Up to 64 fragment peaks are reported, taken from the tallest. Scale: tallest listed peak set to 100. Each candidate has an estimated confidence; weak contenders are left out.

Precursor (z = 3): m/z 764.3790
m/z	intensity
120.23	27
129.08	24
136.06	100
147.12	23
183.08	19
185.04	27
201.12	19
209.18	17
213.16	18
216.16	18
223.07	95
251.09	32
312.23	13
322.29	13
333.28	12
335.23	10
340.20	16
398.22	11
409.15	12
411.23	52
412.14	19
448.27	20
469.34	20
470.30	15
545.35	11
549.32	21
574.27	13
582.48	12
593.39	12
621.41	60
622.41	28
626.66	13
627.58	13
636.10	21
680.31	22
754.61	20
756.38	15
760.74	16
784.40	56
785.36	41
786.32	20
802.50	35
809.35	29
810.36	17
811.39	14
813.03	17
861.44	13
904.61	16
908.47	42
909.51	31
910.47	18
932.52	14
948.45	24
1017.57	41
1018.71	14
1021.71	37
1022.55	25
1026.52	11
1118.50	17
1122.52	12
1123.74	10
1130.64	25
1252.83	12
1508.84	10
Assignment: HAMAPIYPSSNTLVEMTLGMK (confidence 0.99)
Modifications: none
Chemical formula: C100H163N25O30S3
Precursor mass error: -0.4 ppm
Matched intensity: 48%
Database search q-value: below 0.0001
Protein: Serine/threonine-protein kinase TBK1 (Tbk1, Q9WUN2)
Location: 671-691
Organism: Mus musculus
Measured neutral mass: 2290.115 Da
Residues whose order the peaks leave open: H1-A2, P5-I6, P8-N11, G19-M20
What each peak is:
129.08 → y1-H2O
136.06 → Y immonium
147.12 → y1
209.18 → b2
312.23 → a3
335.23 → y3
340.20 → b3
411.23 → b4
412.14 → b4 iso1
448.27 → y4
549.32 → y5
621.41 → b6
622.41 → b6 iso1
636.10 → b12^2+
680.31 → y6
754.61 → y14^2+
756.38 → a7
784.40 → b7
809.35 → y7
810.36 → y7 iso1
908.47 → y8
909.51 → y8 iso1
1021.71 → y9
1022.55 → y9 iso1
1122.52 → y10

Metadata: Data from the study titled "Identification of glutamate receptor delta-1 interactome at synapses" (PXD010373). Species sampled: Mus musculus. Sample details: strain: Swiss; material: brain synaptic membrane fraction; time: postnatal day 15; extract: immunoprecipitation, on-bead tryptic digest. Proteolytic enzyme: trypsin. Mass spectrometer Orbitrap Fusion Lumos, fragmentation HCD. MS2 resolution: low (0.5 m/z tolerance).